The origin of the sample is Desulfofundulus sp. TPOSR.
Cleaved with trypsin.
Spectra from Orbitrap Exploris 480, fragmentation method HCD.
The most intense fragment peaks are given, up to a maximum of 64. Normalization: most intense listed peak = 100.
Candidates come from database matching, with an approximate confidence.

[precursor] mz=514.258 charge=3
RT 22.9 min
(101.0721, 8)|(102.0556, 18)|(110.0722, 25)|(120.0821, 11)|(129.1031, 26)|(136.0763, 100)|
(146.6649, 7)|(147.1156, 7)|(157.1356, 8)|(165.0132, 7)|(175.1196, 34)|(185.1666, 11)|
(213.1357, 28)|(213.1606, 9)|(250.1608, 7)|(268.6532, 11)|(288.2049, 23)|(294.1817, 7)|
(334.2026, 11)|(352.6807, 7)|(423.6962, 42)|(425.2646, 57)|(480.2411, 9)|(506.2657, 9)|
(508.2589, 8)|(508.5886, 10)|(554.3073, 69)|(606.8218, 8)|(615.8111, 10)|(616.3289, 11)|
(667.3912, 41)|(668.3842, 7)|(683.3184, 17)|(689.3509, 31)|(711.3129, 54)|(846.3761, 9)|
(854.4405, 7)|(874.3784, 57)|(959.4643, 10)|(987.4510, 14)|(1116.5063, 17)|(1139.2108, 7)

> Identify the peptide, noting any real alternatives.
- YFRDEYLEHIR (prob. 0.99)

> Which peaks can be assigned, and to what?
175.1196 (y(1)) | 288.2049 (y(2)) | 425.2646 (y(3)) | 213.1357 (y(3) 2+) | 554.3073 (y(4)) | 667.3912 (y(5)) | 334.2026 (y(5) 2+) | 689.3509 (y(10) 2+) | 711.3129 (b(5)) | 874.3784 (b(6)) | 1116.5063 (b(8)) | 268.6532 (y(4)-H2O 2+) | 683.3184 (a(5)) | 508.2589 (precursor-H2O 3+) | 508.5886 (precursor-NH3 3+) | 102.0556 (imm. E) | 110.0722 (imm. H) | 120.0821 (imm. F) | 136.0763 (imm. Y)

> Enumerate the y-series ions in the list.
y1, y2, y3, y4, y5 and y10.

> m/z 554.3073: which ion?
m/z 554.3073 is assigned as y(4), that is, the last 4 residues (EHIR), charge 1+.

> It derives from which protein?
NADH-quinone oxidoreductase subunit NuoF (nuoF, A0A6N7ILE2, Desulfofundulus thermobenzoicus), residues 525 to 535.

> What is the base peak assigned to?
The signal at m/z 136.0763 corresponds to imm. Y, namely the immonium ion of tyrosine.